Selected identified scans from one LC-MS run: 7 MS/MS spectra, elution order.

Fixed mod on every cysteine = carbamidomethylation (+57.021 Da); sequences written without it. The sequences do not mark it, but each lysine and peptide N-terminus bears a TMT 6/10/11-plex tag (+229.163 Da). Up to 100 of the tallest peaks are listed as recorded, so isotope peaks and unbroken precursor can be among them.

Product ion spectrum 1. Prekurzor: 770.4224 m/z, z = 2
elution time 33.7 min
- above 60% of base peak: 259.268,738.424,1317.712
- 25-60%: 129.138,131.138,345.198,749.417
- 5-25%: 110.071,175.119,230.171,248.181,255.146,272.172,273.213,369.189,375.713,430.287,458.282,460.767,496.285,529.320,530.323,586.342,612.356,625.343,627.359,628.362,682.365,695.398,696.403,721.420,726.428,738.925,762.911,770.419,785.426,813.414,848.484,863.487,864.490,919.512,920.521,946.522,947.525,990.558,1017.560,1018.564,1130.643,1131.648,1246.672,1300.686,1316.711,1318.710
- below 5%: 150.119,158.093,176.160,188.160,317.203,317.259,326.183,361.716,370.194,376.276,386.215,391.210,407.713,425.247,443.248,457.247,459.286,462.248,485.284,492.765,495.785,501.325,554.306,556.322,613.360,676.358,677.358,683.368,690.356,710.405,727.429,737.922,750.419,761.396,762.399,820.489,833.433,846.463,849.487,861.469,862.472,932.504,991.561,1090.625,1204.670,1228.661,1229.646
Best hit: DIAM(+15.99)HVAAVNPR as its M+1 isotope
Match confidence: very strong, 99%
Runners-up: none found
Calculated monoisotopic mass: 1537.8238 Da
Explained intensity: 59%
Bond coverage: 11 of 11
Source protein: Elongation factor Ts (tsf, P80700)
Assignments:
H immonium: 110.071
tag reporter: 129.138
tag reporter: 131.138
y1-NH3: 158.093
y1: 175.119
cleaved tag: 230.171
y2-NH3: 255.146
y2: 272.172
a1: 317.203
b1: 345.198
y3-NH3: 369.189
y3-NH3+i: 370.194
y3: 386.215
a2: 430.287
b2: 458.282
b2+i: 459.286
y4: 485.284
a3: 501.325
b3: 529.320
b3+i: 530.323
y5: 556.322
b4-CH4SO: 612.356
b4-CH4SO+i: 613.360
y6: 627.359
y6+i: 628.362
b4: 676.358
b4+i: 677.358
y7: 726.428
y7+i: 727.429
precursor-CH4SO^2: 737.922
precursor-CH4SO^2+i: 738.424
precursor-CH4SO^2+2i: 738.925
b5-CH4SO: 749.417
b5-CH4SO+i: 750.419
b5: 813.414
y8-NH3: 846.463
b6-CH4SO: 848.484
b6-CH4SO+i: 849.487
y8: 863.487
y8+i: 864.490
y9-CH4SO: 946.522
y9-CH4SO+i: 947.525
b8-CH4SO: 990.558
b8-CH4SO+i: 991.561
y10-CH4SO: 1017.560
y10-CH4SO+i: 1018.564
y11-CH4SO: 1130.643
y11-CH4SO+i: 1131.648

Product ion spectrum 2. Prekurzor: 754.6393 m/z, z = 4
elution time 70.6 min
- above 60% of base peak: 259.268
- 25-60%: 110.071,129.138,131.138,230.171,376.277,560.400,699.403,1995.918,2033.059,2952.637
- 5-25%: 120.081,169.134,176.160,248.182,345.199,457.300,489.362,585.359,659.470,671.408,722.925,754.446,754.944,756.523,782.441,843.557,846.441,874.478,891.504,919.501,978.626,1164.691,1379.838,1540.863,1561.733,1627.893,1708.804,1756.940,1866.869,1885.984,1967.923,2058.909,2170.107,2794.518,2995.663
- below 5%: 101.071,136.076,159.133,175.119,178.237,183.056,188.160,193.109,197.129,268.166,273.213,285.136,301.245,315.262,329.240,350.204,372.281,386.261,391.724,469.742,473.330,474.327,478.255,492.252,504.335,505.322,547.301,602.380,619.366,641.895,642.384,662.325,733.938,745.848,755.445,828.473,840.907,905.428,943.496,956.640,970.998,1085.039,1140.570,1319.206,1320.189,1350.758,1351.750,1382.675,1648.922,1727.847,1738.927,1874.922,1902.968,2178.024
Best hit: VGAQNM(+15.99)HFEESGAFTGEISPVALK with a sodium ion in place of a proton (+21.982 Da) (unlocalised)
Match confidence: strong, 90%
Runners-up: none found
Source protein: Triosephosphate isomerase (tpiA, P27876)
Assignments:
Q immonium: 101.071
H immonium: 110.071
F immonium: 120.081
tag reporter: 129.138
tag reporter: 131.138
cleaved tag: 230.171
internal PVA: 268.166
a1: 301.245
b1: 329.240
y1: 376.277
b2: 386.261
b3: 457.300
y2: 489.362
b7^2: 492.252
y3: 560.400
b4: 585.359
y4: 659.470
a5: 671.408
b5: 699.403
y5: 756.523
b6-CH4SO: 782.441
y6: 843.557
b6: 846.441
b7-CH4SO: 919.501
y16^2: 943.496
y7: 956.640
y9: 1164.691
y13: 1540.863
y14: 1627.893
y15-H2O: 1738.927
y15: 1756.940
y16: 1885.984
b17-CH4SO: 1995.918
y17: 2033.059
y18: 2170.107

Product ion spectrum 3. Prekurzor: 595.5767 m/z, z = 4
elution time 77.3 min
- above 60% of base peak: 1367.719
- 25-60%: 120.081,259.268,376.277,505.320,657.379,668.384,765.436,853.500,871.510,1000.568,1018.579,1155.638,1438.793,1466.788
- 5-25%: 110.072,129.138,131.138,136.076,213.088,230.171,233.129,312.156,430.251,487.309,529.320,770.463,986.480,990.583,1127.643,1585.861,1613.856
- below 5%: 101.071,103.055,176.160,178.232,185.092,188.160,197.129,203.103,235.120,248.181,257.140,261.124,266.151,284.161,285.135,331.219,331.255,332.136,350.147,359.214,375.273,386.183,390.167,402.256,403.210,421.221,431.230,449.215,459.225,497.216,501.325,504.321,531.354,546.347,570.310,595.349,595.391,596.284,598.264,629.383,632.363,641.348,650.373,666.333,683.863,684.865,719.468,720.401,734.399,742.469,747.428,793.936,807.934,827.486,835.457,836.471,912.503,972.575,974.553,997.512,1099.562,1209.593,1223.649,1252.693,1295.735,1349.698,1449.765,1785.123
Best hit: EAVQITFHPDVFPYEK as its M+1 isotope
Match confidence: very strong, 99%
Runners-up: none found
Calculated monoisotopic mass: 2377.2724 Da
Explained intensity: 87%
Bond coverage: 15 of 15
Source protein: Peptide methionine sulfoxide reductase MsrA (msrA, P54154)
Assignments:
Q immonium: 101.071
H immonium: 110.072
F immonium: 120.081
tag reporter: 129.138
tag reporter: 131.138
Y immonium: 136.076
internal PD-CO: 185.092
internal PD: 213.088
cleaved tag: 230.171
internal PY-CO: 233.129
internal HP: 235.120
internal FH-CO: 257.140
internal PY: 261.124
internal FH: 285.135
internal PDV: 312.156
a1: 331.219
internal HPD: 350.147
b1: 359.214
y1: 376.277
internal TFH: 386.183
internal PYE: 390.167
a2: 402.256
b2: 430.251
internal HPDV: 449.215
internal PDVF: 459.225
y2-H2O: 487.309
internal FHPD: 497.216
a3: 501.325
y2: 505.320
b3: 529.320
a4: 629.383
y3-H2O: 650.373
b4: 657.379
y3: 668.384
a5: 742.469
y4-H2O: 747.428
y4: 765.436
b5: 770.463
b6-H2O: 853.500
b6: 871.510
y5: 912.503
a7: 990.583
b7-H2O: 1000.568
b7: 1018.579
a8: 1127.643
b8: 1155.638
y8: 1223.649
b9: 1252.693
b10-H2O: 1349.698
b10: 1367.719
a11: 1438.793
b11-NH3: 1449.765
b11: 1466.788
a12: 1585.861
b12: 1613.856

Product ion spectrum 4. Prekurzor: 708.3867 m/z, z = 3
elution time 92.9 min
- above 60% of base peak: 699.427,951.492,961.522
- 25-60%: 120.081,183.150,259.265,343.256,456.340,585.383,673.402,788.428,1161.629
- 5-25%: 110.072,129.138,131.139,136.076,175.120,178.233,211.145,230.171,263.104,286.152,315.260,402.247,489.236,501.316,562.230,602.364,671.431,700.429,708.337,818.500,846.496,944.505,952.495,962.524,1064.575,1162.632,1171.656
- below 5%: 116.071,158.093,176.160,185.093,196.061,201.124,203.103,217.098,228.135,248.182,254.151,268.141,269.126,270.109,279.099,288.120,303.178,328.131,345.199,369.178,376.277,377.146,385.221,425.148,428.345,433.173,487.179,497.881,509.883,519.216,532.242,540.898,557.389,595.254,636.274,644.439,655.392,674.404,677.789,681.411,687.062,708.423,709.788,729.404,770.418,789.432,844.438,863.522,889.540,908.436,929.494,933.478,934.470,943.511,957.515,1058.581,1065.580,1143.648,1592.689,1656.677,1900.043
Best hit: ILENFDPIYDATVVQR as its M+1 isotope
Match confidence: very strong, 99%
Runners-up: none found
Calculated monoisotopic mass: 2121.1309 Da
Explained intensity: 82%
Bond coverage: 15 of 15
Source protein: Glutamyl-tRNA(Gln) amidotransferase subunit A (gatA, O06491)
Assignments:
F immonium: 120.081
tag reporter: 129.138
tag reporter: 131.139
Y immonium: 136.076
y1-NH3: 158.093
y1: 175.120
internal PI-CO: 183.150
internal TV: 201.124
internal PI: 211.145
internal VQ: 228.135
cleaved tag: 230.171
internal FD: 263.104
internal DAT-H2O: 270.109
internal YD: 279.099
y2-NH3: 286.152
internal DAT: 288.120
y2: 303.178
a1: 315.260
b1: 343.256
internal NFD: 377.146
y3-NH3: 385.221
y3: 402.247
a2: 428.345
b2: 456.340
internal DPIY: 489.236
y4: 501.316
a3: 557.389
b3: 585.383
y5: 602.364
y6-H2O: 655.392
a4: 671.431
y6: 673.402
y6+i: 674.404
b4-H2O: 681.411
b4: 699.427
b4+i: 700.429
y7-H2O: 770.418
y7: 788.428
y7+i: 789.432
a5: 818.500
b5: 846.496
y8-H2O: 933.478
y8-NH3: 934.470
b6-H2O: 943.511
b6-NH3: 944.505
y8: 951.492
y8+i: 952.495
b6: 961.522
b6+i: 962.524
b7: 1058.581
y9: 1064.575
y9+i: 1065.580
y10: 1161.629
y10+i: 1162.632
b8: 1171.656

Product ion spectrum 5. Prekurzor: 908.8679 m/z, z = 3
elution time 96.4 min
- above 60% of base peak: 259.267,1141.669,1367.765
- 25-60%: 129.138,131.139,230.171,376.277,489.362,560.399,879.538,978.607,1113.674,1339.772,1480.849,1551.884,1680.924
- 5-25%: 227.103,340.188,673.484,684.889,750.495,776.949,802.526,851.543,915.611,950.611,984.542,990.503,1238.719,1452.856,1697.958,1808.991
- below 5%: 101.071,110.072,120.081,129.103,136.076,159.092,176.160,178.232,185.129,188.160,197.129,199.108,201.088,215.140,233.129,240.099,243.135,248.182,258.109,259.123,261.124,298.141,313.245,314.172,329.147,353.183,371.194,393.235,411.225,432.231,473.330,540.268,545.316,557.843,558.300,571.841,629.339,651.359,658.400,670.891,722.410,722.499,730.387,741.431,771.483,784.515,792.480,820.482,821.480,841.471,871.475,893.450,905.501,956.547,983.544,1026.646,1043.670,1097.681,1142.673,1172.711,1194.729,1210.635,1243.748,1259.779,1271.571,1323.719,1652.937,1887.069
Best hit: YKEVYPELAEQLELAIK as its M+1 isotope
Match confidence: very strong, 99%
Runners-up: none found
Calculated monoisotopic mass: 2722.5766 Da
Explained intensity: 79%
Bond coverage: 16 of 16
Source protein: Transketolase (tkt, P45694)
Assignments:
Q immonium: 101.071
tag reporter: 129.138
tag reporter: 131.139
Y immonium: 136.076
internal LA: 185.129
internal PE-CO: 199.108
internal AE: 201.088
internal EL-CO: 215.140
internal PE: 227.103
cleaved tag: 230.171
internal YP-CO: 233.129
internal EQ-H2O: 240.099
internal EL: 243.135
internal EQ: 258.109
internal YP: 261.124
internal ELA: 314.172
internal AEQ: 329.147
internal PEL: 340.188
internal EQL-H2O: 353.183
internal EQL: 371.194
y1: 376.277
b1: 393.235
internal PELA: 411.225
y2: 489.362
internal PELAE: 540.268
y3: 560.399
y4: 673.484
a2: 722.499
b2: 750.495
y5-H2O: 784.515
y5: 802.526
a3: 851.543
b3: 879.538
y6: 915.611
a4: 950.611
b4: 978.607
y7-NH3: 1026.646
y7: 1043.670
a5: 1113.674
b5: 1141.669
b5+i: 1142.673
y8: 1172.711
b6: 1238.719
y9: 1243.748
a7: 1339.772
b7: 1367.765
a8: 1452.856
b8: 1480.849
b9: 1551.884
a10: 1652.937
b10: 1680.924
b11: 1808.991

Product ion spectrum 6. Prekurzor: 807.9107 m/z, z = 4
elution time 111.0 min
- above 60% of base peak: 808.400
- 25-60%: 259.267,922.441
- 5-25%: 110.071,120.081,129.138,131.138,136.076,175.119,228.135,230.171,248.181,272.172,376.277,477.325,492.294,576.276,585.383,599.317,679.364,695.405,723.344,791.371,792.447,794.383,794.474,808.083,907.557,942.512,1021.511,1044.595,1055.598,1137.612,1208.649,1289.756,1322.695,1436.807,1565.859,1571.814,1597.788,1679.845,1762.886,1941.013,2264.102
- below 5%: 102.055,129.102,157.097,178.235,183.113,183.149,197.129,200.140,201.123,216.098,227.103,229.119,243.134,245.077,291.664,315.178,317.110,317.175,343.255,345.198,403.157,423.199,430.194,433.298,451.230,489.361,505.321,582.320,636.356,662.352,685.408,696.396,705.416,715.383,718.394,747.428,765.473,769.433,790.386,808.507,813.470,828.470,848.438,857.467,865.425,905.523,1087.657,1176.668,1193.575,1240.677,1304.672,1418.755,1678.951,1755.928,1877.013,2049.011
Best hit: NHTIVLN(+0.98)DANLEDTVTNIVGAAFGSAGER
Match confidence: strong, 95%
Runners-up: none found
Calculated monoisotopic mass: 3227.6261 Da
Precursor error: -3.9 ppm
Explained intensity: 35%
Bond coverage: 16 of 28
Source protein: Malonate-semialdehyde dehydrogenase (iolA, P42412)
Assignments:
E immonium: 102.055
H immonium: 110.071
F immonium: 120.081
tag reporter: 129.138
tag reporter: 131.138
y1: 175.119
internal GSA: 216.098
internal VGA: 228.135
cleaved tag: 230.171
b3^2: 291.664
y6: 576.276
b3: 582.320
b4: 695.405
b11^2: 718.394
y7: 723.344
y8: 794.383
b5: 794.474
y9: 865.425
b6: 907.557
y10: 922.441
y11: 1021.511
b8: 1137.612
b9: 1208.649
b10-H2O: 1304.672
b10: 1322.695
b11-NH3: 1418.755
b13: 1679.845
b14-H2O: 1762.886

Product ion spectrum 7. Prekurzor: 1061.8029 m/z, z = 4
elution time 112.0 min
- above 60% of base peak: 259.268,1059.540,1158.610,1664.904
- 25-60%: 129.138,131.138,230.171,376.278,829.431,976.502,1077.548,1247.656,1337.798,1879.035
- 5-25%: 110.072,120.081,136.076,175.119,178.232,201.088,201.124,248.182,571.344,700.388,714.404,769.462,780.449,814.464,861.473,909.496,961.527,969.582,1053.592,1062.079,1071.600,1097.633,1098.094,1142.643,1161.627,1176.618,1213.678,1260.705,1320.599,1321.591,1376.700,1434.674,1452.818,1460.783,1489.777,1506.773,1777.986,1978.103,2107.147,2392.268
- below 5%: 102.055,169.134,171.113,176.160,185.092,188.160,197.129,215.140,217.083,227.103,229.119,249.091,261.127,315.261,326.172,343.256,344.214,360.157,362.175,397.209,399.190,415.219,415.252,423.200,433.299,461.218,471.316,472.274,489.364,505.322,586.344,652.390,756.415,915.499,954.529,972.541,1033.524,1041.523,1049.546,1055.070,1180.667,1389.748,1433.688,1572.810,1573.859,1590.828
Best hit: NAGVEEFTVAELTM(+15.99)LAQSEVTLPDDAKEQFEK as its M+1 isotope
Match confidence: very strong, 98%
Runners-up: none found
Calculated monoisotopic mass: 4242.1862 Da
Explained intensity: 66%
Bond coverage: 26 of 31
Source protein: Probable transcriptional regulatory protein YeeI (yeeI, O31509)
Assignments:
E immonium: 102.055
F immonium: 120.081
tag reporter: 129.138
tag reporter: 131.138
internal VA: 171.113
internal LT-H2O: 197.129
internal AE: 201.088
internal TV: 201.124
internal LT: 215.140
internal SE: 217.083
internal VE: 229.119
cleaved tag: 230.171
internal TM(+15.99): 249.091
internal M(+15.99)L: 261.127
internal LPD: 326.172
b1: 344.214
internal LTM(+15.99): 362.175
y1: 376.278
internal AELT: 415.219
b2: 415.252
b3: 472.274
y2: 505.322
b4: 571.344
y3: 652.390
b5: 700.388
internal PDDAK: 756.415
y4: 780.449
b6: 829.431
y5: 909.496
b7: 976.502
b8-H2O: 1059.540
b8: 1077.548
b9-H2O: 1158.610
y16^2: 1161.627
b9: 1176.618
b10: 1247.656
y7: 1337.798
b11: 1376.700
y8: 1452.818
b12: 1489.777
b13-H2O: 1572.810
b13: 1590.828
y10: 1664.904
y11: 1777.986
y12: 1879.035
y13: 1978.103
y14: 2107.147

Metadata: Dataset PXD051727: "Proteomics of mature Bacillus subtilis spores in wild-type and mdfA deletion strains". Species sampled: Bacillus subtilis PY79. Conditions of this sample: strain: PY79; material: mature spores; extract: high pH reversed-phase peptide fraction; fraction: 4. The proteins were cleaved with trypsin. Note that the instrument was Orbitrap Fusion.